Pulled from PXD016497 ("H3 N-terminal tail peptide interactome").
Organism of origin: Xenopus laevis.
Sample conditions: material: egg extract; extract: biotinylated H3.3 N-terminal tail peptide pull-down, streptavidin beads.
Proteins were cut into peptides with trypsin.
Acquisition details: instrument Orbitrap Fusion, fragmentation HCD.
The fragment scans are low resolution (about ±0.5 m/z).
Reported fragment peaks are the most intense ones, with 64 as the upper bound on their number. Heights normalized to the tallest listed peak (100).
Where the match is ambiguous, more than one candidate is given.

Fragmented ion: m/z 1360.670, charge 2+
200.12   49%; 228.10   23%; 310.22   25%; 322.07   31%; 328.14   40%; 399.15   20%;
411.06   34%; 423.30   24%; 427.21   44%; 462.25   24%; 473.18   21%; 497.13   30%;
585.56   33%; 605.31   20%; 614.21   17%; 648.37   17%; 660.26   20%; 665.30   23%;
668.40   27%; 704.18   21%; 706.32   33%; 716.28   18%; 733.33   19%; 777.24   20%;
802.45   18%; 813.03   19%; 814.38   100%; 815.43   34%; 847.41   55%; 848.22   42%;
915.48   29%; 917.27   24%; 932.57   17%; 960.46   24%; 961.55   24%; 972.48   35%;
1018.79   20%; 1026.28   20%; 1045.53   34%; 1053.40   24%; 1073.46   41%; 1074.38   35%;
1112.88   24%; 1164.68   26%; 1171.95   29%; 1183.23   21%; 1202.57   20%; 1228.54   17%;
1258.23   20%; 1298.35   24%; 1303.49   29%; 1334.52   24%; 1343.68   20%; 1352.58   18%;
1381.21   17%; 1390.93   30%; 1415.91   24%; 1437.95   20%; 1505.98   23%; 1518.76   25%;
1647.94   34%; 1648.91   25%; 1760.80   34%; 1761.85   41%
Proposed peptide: AQQVWYAIIESQTETGTPYMLYK
Certainty: almost certain
Chemical formula: C125H186N28O38S
Matched intensity: 45%
Ion assignments: 200.12 b2; 310.22 y2 or b3-18; 328.14 b3; 399.15 a4; 423.30 y3; 427.21 b4; 716.28 y12^2; 814.38 y6; 815.43 y6 M+1; 847.41 b7; 915.48 y7; 932.57 a8; 960.46 b8; 972.48 y8; 1045.53 a9 or y18-18^2; 1073.46 y9; 1074.38 y9 M+1; 1202.57 y10 or b10; 1303.49 y11; 1518.76 b13 or y13; 1647.94 y14 or b14; 1760.80 y15; 1761.85 y15 M+1